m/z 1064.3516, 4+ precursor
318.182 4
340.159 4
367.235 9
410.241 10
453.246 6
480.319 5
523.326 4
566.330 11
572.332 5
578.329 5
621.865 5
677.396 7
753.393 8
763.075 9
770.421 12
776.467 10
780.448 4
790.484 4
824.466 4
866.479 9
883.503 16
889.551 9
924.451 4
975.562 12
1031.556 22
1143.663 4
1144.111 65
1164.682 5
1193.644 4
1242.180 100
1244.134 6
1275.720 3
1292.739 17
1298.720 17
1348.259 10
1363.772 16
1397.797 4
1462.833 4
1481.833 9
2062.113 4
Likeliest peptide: GFLPQNILPLAQPAVVLPVPQPEIMEVPKAKDTVYTKGR (prob. 0.90)
Monoisotopic mass: 4253.3650 Da
Protein match: Beta-casein (CSN2, P05814)
Assignments: {"y7": 824.47, "y12": 1363.77, "y13": 1462.83, "y18": 2062.11, "y18(2+)": 1031.56, "y20(2+)": 1144.11, "y20(3+)": 763.08, "y21(2+)": 1193.64, "y22(2+)": 1242.18, "y23(2+)": 1298.72, "y24(2+)": 1348.26, "y25(2+)": 1397.80, "y27(2+)": 1481.83, "b3": 318.18, "b7": 770.42, "b8": 883.50, "b11": 1164.68, "b12": 1292.74, "b7-17": 753.39, "b8-17": 866.48, "b12-17": 1275.72, "int. PQN": 340.16, "int. PAVV": 367.24, "int. PLAQ": 410.24, "int. LPQN": 453.25, "int. PAVVL": 480.32, "int. PQNIL": 566.33, "int. PLAQPA": 578.33}

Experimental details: The sample under study is from Homo sapiens. Sample conditions: material: breast milk. Fragmentation | HCD.